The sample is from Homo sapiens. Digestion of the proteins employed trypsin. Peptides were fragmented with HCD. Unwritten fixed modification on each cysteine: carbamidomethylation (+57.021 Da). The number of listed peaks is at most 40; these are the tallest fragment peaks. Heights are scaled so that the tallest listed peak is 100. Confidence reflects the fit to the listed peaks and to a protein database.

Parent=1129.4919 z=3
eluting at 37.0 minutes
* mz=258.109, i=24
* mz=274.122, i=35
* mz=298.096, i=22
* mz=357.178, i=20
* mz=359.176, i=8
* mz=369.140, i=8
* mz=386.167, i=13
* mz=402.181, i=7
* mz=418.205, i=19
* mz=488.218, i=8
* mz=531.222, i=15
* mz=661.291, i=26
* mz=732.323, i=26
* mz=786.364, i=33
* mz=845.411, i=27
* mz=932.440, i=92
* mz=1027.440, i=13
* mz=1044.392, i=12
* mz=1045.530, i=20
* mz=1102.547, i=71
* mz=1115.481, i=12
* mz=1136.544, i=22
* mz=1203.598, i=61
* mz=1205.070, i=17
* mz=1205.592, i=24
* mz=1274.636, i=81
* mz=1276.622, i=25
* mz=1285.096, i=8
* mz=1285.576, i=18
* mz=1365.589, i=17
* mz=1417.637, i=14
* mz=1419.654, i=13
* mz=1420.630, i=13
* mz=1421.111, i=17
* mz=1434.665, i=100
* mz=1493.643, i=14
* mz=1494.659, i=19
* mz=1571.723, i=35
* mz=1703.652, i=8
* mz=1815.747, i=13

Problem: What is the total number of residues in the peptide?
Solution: Residue count: 28.

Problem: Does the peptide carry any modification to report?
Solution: Yes. Present: carbamylation on the N-terminus.

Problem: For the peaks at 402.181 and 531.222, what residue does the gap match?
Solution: The distance between the peaks is 129.041, which fits the residue mass of glutamate (E), 129.043.

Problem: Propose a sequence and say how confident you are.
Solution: [+43.0058]-MVQEQCCHSQLEELHCATGISLANEQDR (prob. 0.99)

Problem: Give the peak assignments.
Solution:
418.21  y3
661.29  y5
732.32  y6
845.41  y7
932.44  y8
1045.53  y9
1102.55  y10
1203.60  y11
1274.64  y12
1434.67  y13
1571.72  y14
786.36  y14^2
274.12  b2
402.18  b3
531.22  b4
1815.75  b14
1420.63  b24^2
1417.64  y13-NH3
258.11  int. QE
298.10  int. CH
357.18  int. VQE
386.17  int. QEQ

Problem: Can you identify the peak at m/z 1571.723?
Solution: At m/z 1571.723 the ion is y14, which denotes the last 14 residues (HCATGISLANEQDR), charge 1+.

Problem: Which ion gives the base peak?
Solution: m/z 1434.665 is identified as y13, representing the last 13 residues (CATGISLANEQDR), charge 1+.

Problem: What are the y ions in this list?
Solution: y3, y5, y6, y7, y8, y9, y10, y11, y12, y13 and y14.